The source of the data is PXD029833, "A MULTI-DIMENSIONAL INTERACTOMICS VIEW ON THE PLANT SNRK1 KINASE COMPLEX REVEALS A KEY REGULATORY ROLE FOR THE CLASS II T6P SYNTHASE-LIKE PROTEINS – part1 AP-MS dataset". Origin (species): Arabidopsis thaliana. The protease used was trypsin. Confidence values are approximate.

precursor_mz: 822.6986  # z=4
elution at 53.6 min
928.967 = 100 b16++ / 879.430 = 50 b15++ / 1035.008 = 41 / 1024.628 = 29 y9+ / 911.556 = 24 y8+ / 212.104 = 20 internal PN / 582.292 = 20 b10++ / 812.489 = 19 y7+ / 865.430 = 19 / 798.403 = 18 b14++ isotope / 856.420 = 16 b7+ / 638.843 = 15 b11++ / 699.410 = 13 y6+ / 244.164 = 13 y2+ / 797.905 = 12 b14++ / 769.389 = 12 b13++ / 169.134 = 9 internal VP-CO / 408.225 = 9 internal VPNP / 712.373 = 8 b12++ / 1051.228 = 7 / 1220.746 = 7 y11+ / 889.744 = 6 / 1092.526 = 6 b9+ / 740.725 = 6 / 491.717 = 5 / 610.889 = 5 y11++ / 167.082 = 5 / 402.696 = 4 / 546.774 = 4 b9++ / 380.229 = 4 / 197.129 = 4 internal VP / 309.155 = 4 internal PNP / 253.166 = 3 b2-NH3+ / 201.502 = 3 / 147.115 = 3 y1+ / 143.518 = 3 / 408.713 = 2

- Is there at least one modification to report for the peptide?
  Negative.

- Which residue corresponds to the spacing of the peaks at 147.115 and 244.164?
  A difference of 97.049 is observed; it matches proline (P), residue mass 97.053.

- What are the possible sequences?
  * LRENDLDVHALFNGYVPNPVLVIIDVQPK | 99%

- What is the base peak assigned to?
  m/z 928.967 is identified as b16++, representing the first 16 residues (LRENDLDVHALFNGYV), charge 2+.